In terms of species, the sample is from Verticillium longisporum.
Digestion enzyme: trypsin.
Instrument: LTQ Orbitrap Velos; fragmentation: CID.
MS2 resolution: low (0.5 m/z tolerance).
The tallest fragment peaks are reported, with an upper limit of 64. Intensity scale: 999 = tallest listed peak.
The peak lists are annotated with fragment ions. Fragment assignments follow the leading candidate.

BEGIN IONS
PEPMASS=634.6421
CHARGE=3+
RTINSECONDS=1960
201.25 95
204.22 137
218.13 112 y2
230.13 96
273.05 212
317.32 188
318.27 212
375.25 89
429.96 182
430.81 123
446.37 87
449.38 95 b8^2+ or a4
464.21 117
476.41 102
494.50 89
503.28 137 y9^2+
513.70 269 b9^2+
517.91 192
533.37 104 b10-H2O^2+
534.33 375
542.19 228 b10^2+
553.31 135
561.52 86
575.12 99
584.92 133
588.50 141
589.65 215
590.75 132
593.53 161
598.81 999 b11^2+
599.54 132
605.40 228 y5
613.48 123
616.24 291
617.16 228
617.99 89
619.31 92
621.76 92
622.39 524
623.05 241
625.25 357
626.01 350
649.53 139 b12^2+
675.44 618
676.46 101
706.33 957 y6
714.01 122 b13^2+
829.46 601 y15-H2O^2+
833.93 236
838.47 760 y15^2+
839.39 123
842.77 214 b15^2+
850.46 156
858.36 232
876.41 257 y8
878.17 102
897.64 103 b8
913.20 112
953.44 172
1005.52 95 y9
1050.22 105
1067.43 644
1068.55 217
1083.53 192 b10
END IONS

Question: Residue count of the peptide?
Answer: 17 residues in total.

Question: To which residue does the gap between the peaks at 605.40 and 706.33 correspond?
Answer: The distance between the peaks is 100.93, which fits the residue mass of threonine (T), 101.05.

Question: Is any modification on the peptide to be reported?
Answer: The answer is no.

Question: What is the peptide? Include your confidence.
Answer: LIYSHDPAEGLTEEEAK (99%)